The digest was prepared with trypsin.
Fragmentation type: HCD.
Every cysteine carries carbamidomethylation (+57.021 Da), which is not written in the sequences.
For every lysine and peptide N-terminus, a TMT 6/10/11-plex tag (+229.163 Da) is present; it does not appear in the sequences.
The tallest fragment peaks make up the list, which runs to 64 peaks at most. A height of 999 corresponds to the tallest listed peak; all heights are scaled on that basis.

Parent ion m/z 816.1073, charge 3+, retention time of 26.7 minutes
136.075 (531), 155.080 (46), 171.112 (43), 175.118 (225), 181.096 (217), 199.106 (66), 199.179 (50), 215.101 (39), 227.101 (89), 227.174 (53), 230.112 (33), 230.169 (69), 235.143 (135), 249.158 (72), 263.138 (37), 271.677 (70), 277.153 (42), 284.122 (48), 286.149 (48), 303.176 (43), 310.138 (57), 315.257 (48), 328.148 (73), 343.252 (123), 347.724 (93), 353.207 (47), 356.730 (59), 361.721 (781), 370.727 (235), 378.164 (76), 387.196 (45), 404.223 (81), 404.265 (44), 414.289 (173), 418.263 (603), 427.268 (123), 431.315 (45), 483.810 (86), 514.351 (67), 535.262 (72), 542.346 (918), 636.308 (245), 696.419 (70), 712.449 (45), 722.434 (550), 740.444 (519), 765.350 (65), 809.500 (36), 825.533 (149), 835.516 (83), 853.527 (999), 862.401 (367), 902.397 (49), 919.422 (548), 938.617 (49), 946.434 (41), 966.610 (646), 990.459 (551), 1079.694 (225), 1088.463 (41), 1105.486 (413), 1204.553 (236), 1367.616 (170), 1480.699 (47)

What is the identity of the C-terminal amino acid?
Residue: arginine (R).

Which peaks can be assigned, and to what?
y1 at 175.12; y2 at 303.18; y3 at 404.22; y4 at 535.26; y5 at 636.31; y6 at 765.35; y7 at 862.40; y8 at 919.42; y9 at 990.46; y10 at 1105.49; y11 at 1204.55; y12 at 1367.62; y13 at 1480.70; b1 at 343.25; b2 at 414.29; b3 at 542.35; b5 at 740.44; b6 at 853.53; b7 at 966.61; b8 at 1079.69; y2-NH3 at 286.15; y3-NH3 at 387.20; y8-NH3 at 902.40; y10-NH3 at 1088.46; b5-H2O at 722.43; b6-H2O at 835.52; a1 at 315.26; a3 at 514.35; a5 at 712.45; a6 at 825.53; a7 at 938.62; int. GP at 155.08; int. PT-CO at 171.11; int. PT-H2O at 181.10; int. PT at 199.11; int. LL-CO at 199.18; int. VD at 215.10; int. PE at 227.10; int. LL at 227.17; int. TQ at 230.11; int. YV-CO at 235.14; int. LY-CO at 249.16; int. YV at 263.14; int. LY at 277.15; int. GPE at 284.12; int. PET-H2O at 310.14; int. PET at 328.15; int. YVD at 378.16; Imm-Y at 136.08; cleaved tag at 230.17

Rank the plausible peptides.
- IAQPTLLLYVDAGPETMTQR | high